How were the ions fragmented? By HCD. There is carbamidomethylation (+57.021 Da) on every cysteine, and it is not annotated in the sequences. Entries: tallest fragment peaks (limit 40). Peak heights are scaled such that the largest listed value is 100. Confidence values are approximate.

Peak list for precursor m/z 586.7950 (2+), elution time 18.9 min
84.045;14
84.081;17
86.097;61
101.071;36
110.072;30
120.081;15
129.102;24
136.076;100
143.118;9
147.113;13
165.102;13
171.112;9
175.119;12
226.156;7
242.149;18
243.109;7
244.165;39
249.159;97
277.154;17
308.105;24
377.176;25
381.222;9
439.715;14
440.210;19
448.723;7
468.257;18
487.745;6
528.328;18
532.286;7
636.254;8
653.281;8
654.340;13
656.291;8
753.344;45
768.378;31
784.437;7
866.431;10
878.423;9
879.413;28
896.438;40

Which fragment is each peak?
mz,ion
84.05,imm(Q-NH3)
84.08,imm(K-NH3)
86.10,imm(L/I)
101.07,imm(Q)
110.07,imm(H)
129.10,y1-H2O
136.08,imm(Y)
147.11,y1
226.16,y2-H2O
242.15,internal LQ
243.11,internal QN
244.17,y2
249.16,a2
277.15,b2
381.22,y3
439.72,y7-H2O++
440.21,y7-NH3++
448.72,y7++
468.26,y4
654.34,y5
768.38,y6
878.42,y7-H2O
879.41,y7-NH3
896.44,y7

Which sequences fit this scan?
YLQNWSHPK - 99%